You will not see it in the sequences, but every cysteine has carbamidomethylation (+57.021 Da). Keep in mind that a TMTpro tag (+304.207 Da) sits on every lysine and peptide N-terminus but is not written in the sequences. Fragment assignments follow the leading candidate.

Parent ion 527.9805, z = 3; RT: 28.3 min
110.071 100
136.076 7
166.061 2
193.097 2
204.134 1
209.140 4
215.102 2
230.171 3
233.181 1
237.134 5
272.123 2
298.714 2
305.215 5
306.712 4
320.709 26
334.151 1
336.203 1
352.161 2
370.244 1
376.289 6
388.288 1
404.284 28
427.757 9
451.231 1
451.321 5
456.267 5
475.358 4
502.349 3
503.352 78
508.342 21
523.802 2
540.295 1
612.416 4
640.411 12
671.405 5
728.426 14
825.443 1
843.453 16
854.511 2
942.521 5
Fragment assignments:
451.321	y(1)
508.342	y(2)
671.405	y(3)
336.203	y(3)++
728.426	y(4)
843.453	y(5)
942.521	y(6)
540.295	y(7)++
404.284	b(1)
503.352	b(2)
640.411	b(3)
320.709	b(3)++
370.244	b(4)++
854.511	b(5)
427.757	b(5)++
456.267	b(6)++
376.289	a(1)
475.358	a(2)
612.416	a(3)
209.140	internal VH-CO
215.102	internal VN[+0.9840]
237.134	internal VH
272.123	internal VN[+0.9840]G
352.161	internal HVN[+0.9840]
451.231	internal VHVN[+0.9840]
110.071	imm. H
136.076	imm. Y
305.215	cleaved tag
Top candidate: VVHVN[+0.9840]GYGK (prob. 0.99)
Modified residues: deamidation on N5
Elemental formula: C60[13C]14H118N14[15N]4O19
Matched intensity: 94%
Cleavages seen: 8 of 8
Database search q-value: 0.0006
Protein match: Dihydrolipoyl dehydrogenase, mitochondrial (DLD, P09622)
Location: 147-155
Species: Homo sapiens
Neutral mass: 1580.920 Da
Order not shown by the fragments: none

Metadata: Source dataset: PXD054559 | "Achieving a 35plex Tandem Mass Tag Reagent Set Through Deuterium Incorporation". The material is from Homo sapiens. Sample conditions: material: cells. Enzyme used for proteolysis: trypsin. Dissociation method: HCD.